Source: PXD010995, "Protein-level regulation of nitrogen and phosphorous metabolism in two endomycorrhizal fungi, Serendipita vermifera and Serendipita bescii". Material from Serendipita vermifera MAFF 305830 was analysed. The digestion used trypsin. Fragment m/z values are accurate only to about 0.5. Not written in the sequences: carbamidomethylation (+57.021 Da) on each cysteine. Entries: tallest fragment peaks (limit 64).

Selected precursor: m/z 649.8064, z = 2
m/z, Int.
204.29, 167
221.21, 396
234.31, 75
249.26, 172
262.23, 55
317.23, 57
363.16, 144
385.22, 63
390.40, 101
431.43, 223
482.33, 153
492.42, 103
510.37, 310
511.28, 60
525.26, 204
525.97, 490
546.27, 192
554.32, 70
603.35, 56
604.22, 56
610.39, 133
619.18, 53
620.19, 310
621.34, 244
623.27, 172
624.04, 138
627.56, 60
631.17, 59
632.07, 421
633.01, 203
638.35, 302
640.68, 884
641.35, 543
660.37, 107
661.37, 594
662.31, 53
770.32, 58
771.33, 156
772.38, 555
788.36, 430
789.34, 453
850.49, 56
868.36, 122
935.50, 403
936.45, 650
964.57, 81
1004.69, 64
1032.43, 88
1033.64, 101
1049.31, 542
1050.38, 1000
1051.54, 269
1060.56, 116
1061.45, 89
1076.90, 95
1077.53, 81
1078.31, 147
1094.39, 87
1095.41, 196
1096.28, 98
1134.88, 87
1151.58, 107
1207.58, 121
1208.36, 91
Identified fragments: 1050.38 (y9), 640.68 (precursor-H2O++), 936.45 (y8), 661.37 (y6), 525.97 (y9++), 789.34 (y7), 221.21 (a2), 510.37 (b4), 638.35 (b5), 1051.54 (y9 M+1), 431.43 (y4), 1095.41 (b9), 546.27 (y5), 249.26 (b2), 204.29 (y2), 771.33 (y7-H2O), 482.33 (a4), 363.16 (b3), 868.36 (b7), 492.42 (b4-H2O), 1096.28 (b9 M+1), 1032.43 (y9-H2O), 1077.53 (b9-H2O), 511.28 (b4 M+1), 317.23 (y3), 850.49 (b7-H2O), 662.31 (y6 M+1)
Candidate: TFNFQN[Deamidated]DNLGK (confident)
PTMs: deamidation on N6
Formula: C57H83N15O20
Theoretical neutral mass: 1297.5939 Da
Backbone bonds with an ion: 8 of 10
Order not fixed by the main ion series: T1-F2, G10-K11